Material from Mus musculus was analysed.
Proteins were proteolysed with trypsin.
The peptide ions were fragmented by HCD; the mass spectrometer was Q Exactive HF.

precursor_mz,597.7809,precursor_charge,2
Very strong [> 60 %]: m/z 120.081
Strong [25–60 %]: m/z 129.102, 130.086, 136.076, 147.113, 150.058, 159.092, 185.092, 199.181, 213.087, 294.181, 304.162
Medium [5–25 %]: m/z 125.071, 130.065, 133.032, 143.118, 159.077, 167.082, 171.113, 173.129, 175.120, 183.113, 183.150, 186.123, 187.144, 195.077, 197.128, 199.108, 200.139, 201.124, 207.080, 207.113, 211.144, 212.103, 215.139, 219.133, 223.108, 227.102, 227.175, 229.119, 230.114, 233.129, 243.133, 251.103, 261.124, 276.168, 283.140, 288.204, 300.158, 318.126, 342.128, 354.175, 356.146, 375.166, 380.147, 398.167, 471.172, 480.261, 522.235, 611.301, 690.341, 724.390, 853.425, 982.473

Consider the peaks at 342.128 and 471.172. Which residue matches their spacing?
The two peaks differ by 129.044; this matches glutamate (E), residue mass 129.043.

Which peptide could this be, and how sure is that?
#1 DPEEIMWFK, probability 99%

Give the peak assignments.
* 120.08 = imm F
* 129.10 = y1-H2O+
* 130.09 = y1-NH3+
* 147.11 = y1+
* 159.09 = imm W
* 185.09 = a2+
* 195.08 = b2-H2O+
* 213.09 = b2+
* 294.18 = y2+
* 342.13 = b3+
* 356.15 = internal-PEE
* 471.17 = b4+
* 480.26 = y3+
* 611.30 = y4+
* 724.39 = y5+
* 853.43 = y6+
* 982.47 = y7+

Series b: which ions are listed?
b2, b3 and b4.

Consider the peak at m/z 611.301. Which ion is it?
m/z 611.301 = y4+; the last 4 residues (MWFK), charge 1+.

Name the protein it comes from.
Peroxisomal acyl-coenzyme A oxidase 1 (Acox1, Q9R0H0), residues 81 to 89 (not unique: other genes encoding it, 1).

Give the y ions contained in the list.
y1, y2, y3, y4, y5, y6 and y7.